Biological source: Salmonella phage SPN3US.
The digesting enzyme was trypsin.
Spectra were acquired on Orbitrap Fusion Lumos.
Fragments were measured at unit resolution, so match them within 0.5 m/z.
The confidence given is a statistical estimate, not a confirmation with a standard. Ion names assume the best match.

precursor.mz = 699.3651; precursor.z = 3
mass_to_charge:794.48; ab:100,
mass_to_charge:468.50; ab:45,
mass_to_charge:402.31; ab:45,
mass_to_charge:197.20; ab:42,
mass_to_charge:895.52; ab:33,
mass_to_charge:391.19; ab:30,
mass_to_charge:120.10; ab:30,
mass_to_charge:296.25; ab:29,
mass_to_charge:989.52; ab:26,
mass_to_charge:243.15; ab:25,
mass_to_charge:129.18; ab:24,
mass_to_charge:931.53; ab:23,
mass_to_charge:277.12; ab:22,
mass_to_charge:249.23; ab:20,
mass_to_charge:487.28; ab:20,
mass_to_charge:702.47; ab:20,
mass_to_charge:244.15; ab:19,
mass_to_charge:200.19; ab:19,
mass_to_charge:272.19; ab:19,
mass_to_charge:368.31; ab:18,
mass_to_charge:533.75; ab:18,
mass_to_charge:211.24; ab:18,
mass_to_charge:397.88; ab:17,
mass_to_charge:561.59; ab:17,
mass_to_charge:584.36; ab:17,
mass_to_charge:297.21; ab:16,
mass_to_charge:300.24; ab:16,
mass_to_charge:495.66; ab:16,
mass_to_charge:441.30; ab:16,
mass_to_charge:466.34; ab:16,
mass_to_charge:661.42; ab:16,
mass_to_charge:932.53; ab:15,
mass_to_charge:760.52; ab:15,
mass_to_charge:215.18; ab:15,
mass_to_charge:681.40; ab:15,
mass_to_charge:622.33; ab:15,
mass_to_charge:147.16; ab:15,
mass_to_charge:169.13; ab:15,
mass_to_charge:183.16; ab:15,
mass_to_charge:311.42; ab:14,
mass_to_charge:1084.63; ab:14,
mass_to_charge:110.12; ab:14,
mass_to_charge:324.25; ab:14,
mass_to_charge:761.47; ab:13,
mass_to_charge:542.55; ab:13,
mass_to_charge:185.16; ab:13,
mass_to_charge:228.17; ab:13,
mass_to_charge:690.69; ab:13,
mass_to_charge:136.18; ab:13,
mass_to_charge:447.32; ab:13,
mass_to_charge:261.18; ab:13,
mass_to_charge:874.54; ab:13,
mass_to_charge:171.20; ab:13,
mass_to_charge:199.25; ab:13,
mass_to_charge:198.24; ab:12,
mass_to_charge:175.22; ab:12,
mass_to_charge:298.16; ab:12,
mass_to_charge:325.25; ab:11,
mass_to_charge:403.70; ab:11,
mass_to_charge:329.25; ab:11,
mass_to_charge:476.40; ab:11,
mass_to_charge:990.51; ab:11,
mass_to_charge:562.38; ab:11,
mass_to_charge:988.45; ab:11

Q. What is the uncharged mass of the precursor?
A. 2095.073 Da, which is the difference m/z − 1.00728 multiplied by 3.

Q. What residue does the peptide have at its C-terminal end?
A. K, that is, lysine.

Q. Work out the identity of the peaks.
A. {"110.12": "imm. H", "129.18": "y1-H2O", "147.16": "y1", "243.15": "b4++ or y2-NH3", "368.31": "b6++", "403.70": "b7++", "468.50": "b8++", "533.75": "b9++", "622.33": "b5", "681.40": "y12++", "702.47": "y6", "931.53": "y8", "932.53": "y8 isotope"}

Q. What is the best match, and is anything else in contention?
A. KLENHLAEMVTQANEQLK
Confidence: 99%

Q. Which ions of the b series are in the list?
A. b5, b6, b7, b8 and b9.